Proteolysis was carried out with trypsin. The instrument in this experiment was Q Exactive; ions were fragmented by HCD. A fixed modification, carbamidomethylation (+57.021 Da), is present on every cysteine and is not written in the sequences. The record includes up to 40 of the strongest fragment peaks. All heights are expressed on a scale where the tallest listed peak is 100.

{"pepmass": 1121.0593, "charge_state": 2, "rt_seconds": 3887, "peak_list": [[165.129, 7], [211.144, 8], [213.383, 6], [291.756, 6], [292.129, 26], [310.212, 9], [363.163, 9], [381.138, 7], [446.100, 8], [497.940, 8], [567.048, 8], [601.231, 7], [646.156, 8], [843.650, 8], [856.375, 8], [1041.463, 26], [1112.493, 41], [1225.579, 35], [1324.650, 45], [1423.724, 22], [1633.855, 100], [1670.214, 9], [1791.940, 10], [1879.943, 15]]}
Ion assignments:
m/z 1633.855: y16
m/z 1324.650: y13
m/z 1112.493: y11
m/z 1225.579: y12
m/z 292.129: b2
m/z 1041.463: y10
m/z 1423.724: y14
m/z 1791.940: y18
m/z 363.163: b3
m/z 310.212: int. PLV
m/z 856.375: y8
m/z 211.144: int. PL
Peptide call: YQASGTPLVVIAGQEYGTGSSR, good
Mods: none
Theoretical neutral mass: 2240.1073 Da
Backbone bonds with an ion: 10 of 21